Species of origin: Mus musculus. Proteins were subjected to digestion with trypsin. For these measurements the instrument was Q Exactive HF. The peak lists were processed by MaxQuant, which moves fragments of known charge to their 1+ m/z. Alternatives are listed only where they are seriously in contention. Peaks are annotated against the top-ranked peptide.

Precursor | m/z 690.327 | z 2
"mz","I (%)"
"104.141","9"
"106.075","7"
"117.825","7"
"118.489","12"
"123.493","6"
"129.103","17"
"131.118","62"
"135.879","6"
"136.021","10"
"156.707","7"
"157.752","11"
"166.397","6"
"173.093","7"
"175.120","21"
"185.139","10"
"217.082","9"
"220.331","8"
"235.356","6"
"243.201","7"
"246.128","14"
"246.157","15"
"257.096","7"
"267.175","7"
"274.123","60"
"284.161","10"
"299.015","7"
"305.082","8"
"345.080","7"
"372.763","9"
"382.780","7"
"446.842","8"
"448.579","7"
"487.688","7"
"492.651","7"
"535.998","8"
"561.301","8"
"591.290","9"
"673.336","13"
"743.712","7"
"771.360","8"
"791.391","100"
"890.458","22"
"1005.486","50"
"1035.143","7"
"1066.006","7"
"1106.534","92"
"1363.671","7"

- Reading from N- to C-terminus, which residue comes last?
  R = arginine.

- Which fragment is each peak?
  y1 +R 175.12 | y2 +A 246.16 | y5 +SEV 561.30 | y7 +TE 791.39 | y8 +V 890.46 | y9 +D 1005.49 | y10 +T 1106.53 | b2 +LC[Carbamidomethyl] 274.12 | a2 246.13 | int(TD) 217.08

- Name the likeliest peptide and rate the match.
  1. LC[Carbamidomethyl]TDVTESEVAR, high, 99%

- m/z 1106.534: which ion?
  mz=1106.534; ion=y10; description=the last 10 residues (TDVTESEVAR), charge 1+

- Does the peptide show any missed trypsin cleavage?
  There are none.